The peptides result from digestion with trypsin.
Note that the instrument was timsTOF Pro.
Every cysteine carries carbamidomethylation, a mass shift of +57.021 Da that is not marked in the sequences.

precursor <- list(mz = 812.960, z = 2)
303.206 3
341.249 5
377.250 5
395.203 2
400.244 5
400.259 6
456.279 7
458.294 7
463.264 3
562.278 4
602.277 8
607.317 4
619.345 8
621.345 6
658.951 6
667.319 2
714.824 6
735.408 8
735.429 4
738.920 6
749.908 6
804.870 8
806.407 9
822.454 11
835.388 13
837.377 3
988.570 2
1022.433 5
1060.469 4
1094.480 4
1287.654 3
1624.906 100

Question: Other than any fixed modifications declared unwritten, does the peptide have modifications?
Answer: None to report.

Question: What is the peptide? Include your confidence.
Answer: KLVDYALSPTHPVGK
Probability: 0.99
Other contenders: none

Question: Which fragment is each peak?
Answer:
  303.206 y3
  400.259 y4
  735.408 y7
  822.454 y8
  341.249 b3
  456.279 b4
  619.345 b5
  621.345 y6-NH3
  988.570 y10-H2O
  1624.906 parent

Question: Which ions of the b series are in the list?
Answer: b3, b4 and b5.

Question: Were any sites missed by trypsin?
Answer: 1 skipped, after K1.

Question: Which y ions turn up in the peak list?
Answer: y3, y4, y7 and y8.